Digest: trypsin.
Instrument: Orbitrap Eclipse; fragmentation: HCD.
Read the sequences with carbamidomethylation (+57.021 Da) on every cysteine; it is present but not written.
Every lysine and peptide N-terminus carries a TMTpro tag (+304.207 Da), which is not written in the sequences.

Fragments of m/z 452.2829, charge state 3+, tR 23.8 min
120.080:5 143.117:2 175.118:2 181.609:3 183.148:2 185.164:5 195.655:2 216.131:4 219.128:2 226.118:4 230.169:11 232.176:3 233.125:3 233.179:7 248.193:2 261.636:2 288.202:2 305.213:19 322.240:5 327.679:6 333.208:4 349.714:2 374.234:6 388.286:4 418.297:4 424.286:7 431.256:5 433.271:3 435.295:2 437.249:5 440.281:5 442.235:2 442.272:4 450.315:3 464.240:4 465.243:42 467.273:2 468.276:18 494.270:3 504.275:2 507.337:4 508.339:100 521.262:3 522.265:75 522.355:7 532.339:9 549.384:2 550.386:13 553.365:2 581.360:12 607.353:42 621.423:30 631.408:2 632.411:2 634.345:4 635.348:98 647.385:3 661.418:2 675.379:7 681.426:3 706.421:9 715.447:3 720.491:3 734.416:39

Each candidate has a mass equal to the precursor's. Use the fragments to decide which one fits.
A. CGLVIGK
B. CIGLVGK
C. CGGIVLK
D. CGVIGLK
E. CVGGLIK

Best fit: A

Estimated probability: 0.95
Identified fragments:
mz,ion
305.213,whole tag
437.249,a1
465.243,b1
494.270,a2
508.339,y2
522.265,b2
607.353,a3
621.423,y3
635.348,b3
706.421,a4
720.491,y4
734.416,b4